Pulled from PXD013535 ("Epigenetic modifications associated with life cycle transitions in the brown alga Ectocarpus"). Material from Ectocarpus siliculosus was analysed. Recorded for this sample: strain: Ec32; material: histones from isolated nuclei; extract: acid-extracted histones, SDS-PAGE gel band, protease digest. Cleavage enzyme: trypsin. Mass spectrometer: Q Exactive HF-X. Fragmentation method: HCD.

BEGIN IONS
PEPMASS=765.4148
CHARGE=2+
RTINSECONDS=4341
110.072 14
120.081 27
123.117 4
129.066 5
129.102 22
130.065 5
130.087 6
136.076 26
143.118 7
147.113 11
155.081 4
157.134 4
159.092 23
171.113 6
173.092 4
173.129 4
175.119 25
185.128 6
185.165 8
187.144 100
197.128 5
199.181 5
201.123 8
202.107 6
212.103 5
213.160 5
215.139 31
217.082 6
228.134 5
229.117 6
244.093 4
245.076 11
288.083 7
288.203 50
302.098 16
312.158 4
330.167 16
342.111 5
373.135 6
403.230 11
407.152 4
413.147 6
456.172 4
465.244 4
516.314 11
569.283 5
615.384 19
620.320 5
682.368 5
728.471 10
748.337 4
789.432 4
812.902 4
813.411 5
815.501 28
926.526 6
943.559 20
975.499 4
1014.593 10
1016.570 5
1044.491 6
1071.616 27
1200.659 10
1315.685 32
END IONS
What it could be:
1. TIDEGAQSIVLDLR | 99%
Mods: none
Calculated monoisotopic mass: 1528.8097 Da
Matched intensity: 65%
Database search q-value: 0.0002
Organism: Ectocarpus siliculosus
Measured neutral mass: 1528.815 Da
Order not fixed by the main ion series: T1-I2
Peak annotations: 129.066: internal-GA, 173.129: internal-SI-CO, 175.119: y1, 185.165: internal-IV-CO, 187.144: a2, 197.128: b2-H2O, 201.123: internal-SI, 213.160: internal-IV, 215.139: b2, 217.082: internal-DE-CO, 229.117: internal-ID, 245.076: internal-DE, 288.203: y2, 302.098: internal-DEG, 312.158: b3-H2O, 330.167: b3, 373.135: internal-DEGA, 403.230: y3, 516.314: y4, 615.384: y5, 728.471: y6, 815.501: y7, 926.526: y8-NH3, 943.559: y8, 1014.593: y9, 1071.616: y10, 1200.659: y11, 1315.685: y12